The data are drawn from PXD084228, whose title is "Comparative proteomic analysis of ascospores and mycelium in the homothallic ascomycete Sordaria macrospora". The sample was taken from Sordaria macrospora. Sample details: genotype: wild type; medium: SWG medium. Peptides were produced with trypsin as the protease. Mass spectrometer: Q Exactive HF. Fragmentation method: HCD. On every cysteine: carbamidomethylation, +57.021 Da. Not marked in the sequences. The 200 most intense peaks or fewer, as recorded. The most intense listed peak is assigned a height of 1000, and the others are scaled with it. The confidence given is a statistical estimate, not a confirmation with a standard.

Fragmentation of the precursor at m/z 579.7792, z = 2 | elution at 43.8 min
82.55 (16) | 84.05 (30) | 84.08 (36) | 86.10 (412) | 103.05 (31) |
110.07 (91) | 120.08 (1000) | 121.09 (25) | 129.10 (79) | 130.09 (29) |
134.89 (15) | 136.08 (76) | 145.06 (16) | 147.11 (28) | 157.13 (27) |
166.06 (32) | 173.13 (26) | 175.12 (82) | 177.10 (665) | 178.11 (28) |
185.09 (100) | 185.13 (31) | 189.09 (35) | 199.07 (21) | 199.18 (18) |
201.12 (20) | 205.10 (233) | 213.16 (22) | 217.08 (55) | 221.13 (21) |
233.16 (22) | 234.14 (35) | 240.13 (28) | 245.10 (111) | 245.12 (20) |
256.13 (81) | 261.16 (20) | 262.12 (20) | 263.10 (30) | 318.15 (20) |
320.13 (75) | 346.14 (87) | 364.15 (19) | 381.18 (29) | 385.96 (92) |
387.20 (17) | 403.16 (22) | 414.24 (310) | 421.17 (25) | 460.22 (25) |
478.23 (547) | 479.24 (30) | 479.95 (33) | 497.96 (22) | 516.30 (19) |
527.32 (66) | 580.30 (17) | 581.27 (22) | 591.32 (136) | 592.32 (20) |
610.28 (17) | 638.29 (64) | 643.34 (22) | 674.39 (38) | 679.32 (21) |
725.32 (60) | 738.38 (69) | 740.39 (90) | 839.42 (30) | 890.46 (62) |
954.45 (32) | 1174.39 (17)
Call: GFDTFLPM[Oxidation]SK (confidence 99%)
Modifications: oxidation on M8
Monoisotopic mass: 1157.5427 Da
Precursor error: +1.0 ppm
Explained intensity: 75%
Bonds covered: 8 of 9
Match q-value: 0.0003
Protein's organism: Sordaria macrospora
Order not shown by the fragments: G1-F2
Assigned peaks:
84.08  immonium K-NH3
86.10  immonium L/I
120.08  immonium F
121.09  immonium F 13C
129.10  y1-H2O
130.09  y1-NH3
147.11  y1
177.10  a2
178.11  a2 13C
189.09  int. DT-CO
199.07  int. DT-H2O
205.10  b2
217.08  int. DT
233.16  int. FL-CO
234.14  y2
245.10  int. PM[Oxidation]
261.16  int. FL
263.10  int. FD
320.13  b3
364.15  y3-NH3
381.18  y3
403.16  b4-H2O
414.24  y4-CH4SO
421.17  b4
460.22  y4-H2O
478.23  y4
479.24  y4 13C
527.32  y5-CH4SO
591.32  y5
674.39  y6-CH4SO
738.38  y6
839.42  y7
890.46  y8-CH4SO
954.45  y8